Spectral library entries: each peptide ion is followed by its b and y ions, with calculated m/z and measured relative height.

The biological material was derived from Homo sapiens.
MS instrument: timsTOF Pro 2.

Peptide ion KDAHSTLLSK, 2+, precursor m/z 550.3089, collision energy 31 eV
234.14	81	y2
315.17	47	b3
347.23	53	y3
452.23	41	b4
460.31	45	y4
539.26	26	b5
561.36	52	y5
640.30	67	b6
648.39	100	y6
753.39	58	b7
785.45	90	y7
856.49	45	y8
866.47	22	b8
953.51	74	b9
971.52	86	y9

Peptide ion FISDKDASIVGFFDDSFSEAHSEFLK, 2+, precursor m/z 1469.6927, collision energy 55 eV
407.27	100	y3
536.31	60	y4
623.34	81	y5
760.40	88	y6
864.41	88	b8
1281.61	25	y11
1657.77	19	b15

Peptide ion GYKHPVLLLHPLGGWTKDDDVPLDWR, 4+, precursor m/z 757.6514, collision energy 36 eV
349.19	15	b3
361.20	100	y2
454.77	49	b8 2+
486.25	15	b4
579.84	28	b10 2+
629.81	25	y10 2+
686.36	34	y5
935.46	44	y16 2+
1021.62	8	b9
1130.51	7	y9
1173.62	32	y20 2+

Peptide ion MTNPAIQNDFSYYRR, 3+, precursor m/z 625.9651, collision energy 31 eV
347.14	52	b3
446.23	38	y6 2+
560.76	25	y8 2+
624.79	46	y9 2+
681.33	57	y10 2+
716.85	25	y11 2+
744.38	41	y5
765.38	100	y12 2+
822.40	45	y13 2+
872.92	54	y14 2+
891.45	12	y6

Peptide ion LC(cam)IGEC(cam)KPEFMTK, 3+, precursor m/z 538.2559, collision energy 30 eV
274.12	100	b2
379.20	73	y3
431.20	52	b7 2+
520.75	44	y8 2+
526.27	32	y4
544.25	87	b9 2+
585.27	86	y9 2+
613.78	51	y10 2+
655.31	41	y5
670.32	56	y11 2+
752.36	46	y6
1226.55	40	y10

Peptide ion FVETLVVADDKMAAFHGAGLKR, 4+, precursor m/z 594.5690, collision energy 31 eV
473.32	44	y4
514.29	39	y10 2+
544.36	18	y5
579.81	58	y11 2+
590.32	36	b5
601.38	77	y6
643.86	62	y12 2+
738.44	38	y7
758.89	41	y14 2+
794.41	73	y15 2+
843.94	56	y16 2+
885.51	38	y8
893.48	30	y17 2+
950.02	88	y18 2+
956.54	100	y9
1000.54	35	y19 2+
1027.58	17	y10
1158.62	18	y11

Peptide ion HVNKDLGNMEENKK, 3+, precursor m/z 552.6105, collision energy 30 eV
275.21	43	y2
297.65	80	b5 2+
354.20	19	b6 2+
382.71	47	b7 2+
389.25	17	y3
446.71	42	y7 2+
475.22	29	y8 2+
479.27	20	b4
505.25	55	b9 2+
518.29	21	y4
569.77	18	b10 2+
594.30	38	b5
647.34	100	y5
653.33	44	y11 2+
691.31	8	b12 2+
707.38	9	b6
710.35	70	y12 2+
759.88	89	y13 2+
764.40	71	b7
778.38	75	y6
878.45	19	b8
892.42	9	y7
949.44	40	y8
1009.49	30	b9
1062.52	8	y9
1177.55	18	y10
1419.69	33	y12

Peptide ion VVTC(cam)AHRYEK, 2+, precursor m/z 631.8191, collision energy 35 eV
595.32	41	y4
668.32	100	b6
803.42	75	y6
987.48	39	b8
1064.49	20	y8

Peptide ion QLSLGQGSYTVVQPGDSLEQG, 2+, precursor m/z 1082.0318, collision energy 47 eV
333.14	8	y3
446.22	35	y4
533.26	26	y5
705.30	30	y7
802.36	100	y8
930.42	15	y9
934.46	8	b9
1029.48	8	y10
1035.51	34	b10
1134.58	14	b11
1233.65	17	b12
1361.71	8	b13

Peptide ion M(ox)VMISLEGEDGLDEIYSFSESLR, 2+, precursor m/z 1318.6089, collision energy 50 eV
288.20	48	y2
375.24	73	y3
378.15	78	b3
491.24	100	b4
504.28	36	y4
578.27	97	b5
591.31	33	y5
691.35	46	b6
738.38	70	y6
820.39	52	b7
825.41	62	y7
877.42	17	b8
988.47	33	y8
1006.46	98	b9
1101.56	17	y9
1178.51	19	b11
1230.60	16	y10
1291.59	68	b12
1345.63	94	y11
1406.62	17	b13

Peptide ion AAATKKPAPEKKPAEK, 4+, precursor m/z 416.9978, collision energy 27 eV
276.16	98	y2
347.19	39	y3
444.25	84	y4
463.77	92	y8 2+
547.81	65	y10 2+
572.34	100	y5
700.44	35	y6
997.57	16	y9
1094.62	39	y10

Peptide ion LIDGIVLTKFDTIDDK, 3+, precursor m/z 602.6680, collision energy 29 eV
591.30	100	y5
647.85	71	y11 2+
790.41	46	y14 2+
981.49	45	y8
1082.54	55	y9
1195.62	82	y10

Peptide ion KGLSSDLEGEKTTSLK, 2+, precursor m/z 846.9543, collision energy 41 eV
260.20	58	y2
299.21	12	b3
347.23	43	y3
386.24	100	b4
448.28	28	y4
473.27	27	b5
549.32	40	y5
588.30	53	b6
677.42	36	y6
701.38	67	b7
806.46	27	y7
830.43	30	b8
863.48	60	y8
992.53	25	y9
1016.49	12	b10
1105.61	29	y10
1144.58	29	b11
1220.64	39	y11
1307.67	27	y12
1394.70	33	y13
1507.79	13	y14